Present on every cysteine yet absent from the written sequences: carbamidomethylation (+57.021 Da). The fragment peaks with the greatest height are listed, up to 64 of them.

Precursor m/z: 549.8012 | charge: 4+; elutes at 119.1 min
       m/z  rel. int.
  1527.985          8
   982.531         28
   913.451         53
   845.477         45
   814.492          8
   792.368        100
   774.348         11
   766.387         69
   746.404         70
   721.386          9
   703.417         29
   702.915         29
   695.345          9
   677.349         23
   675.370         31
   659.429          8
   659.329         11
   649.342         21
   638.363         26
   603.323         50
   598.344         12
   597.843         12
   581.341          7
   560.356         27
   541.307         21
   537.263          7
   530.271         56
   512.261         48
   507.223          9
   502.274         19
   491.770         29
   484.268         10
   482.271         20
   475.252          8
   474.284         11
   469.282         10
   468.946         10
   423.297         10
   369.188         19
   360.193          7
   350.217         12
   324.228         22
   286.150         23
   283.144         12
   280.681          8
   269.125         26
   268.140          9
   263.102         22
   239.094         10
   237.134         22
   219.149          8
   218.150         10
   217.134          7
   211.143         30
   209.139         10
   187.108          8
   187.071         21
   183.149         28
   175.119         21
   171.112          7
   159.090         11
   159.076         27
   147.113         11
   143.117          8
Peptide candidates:
* ERPFFDPLIVHVASIEQAK (99%)
Modifications: none | Elemental formula: C102H158N26O28 | Mass error: +0.8 ppm | Matched intensity: 69% | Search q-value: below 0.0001 | Observed mass: 2195.176 Da | Residues the ladder does not order: E1-R2, P3-F4, P7-L8, S14-I15, E16-Q17
Ions assigned: 792.368 is b6; 746.404 is y7; 530.271 is b4; 512.261 is b4-H2O; 845.477 is y8; 675.370 is y6; 211.143 is int PL; 703.417 is y13^2 M+1; 491.770 is y9^2; 702.915 is y13^2; 982.531 is y9; 183.149 is int PL-CO; 560.356 is int PLIVH; 159.076 is int AS; 269.125 is b2-NH3; 286.150 is b2; 677.349 is b5; 324.228 is int PLI; 237.134 is int VH; 263.102 is int FD; 541.307 is y10^2; 649.342 is a5; 502.274 is a4; 598.344 is y11^2 M+1; 597.843 is y11^2; 350.217 is int IVH; 147.113 is y1; 659.329 is b5-H2O; 469.282 is y13^3 M+1; 423.297 is int PLIV; 209.139 is int VH-CO; 218.150 is y2; 468.946 is y13^3; 484.268 is b12^3; 507.223 is int PFFD; 268.140 is b2-H2O; 659.429 is int PLIVHV; 475.252 is y4; 143.117 is int VA-CO; 171.112 is int VA

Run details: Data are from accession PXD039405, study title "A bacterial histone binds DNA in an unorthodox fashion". Sample details: organism: Bdellovibrio bacteriovorus; material: cells; extract: whole cell extract; method: Q Exactive, HCD, 120 min gradient. The protease here was trypsin. Fragmented using HCD.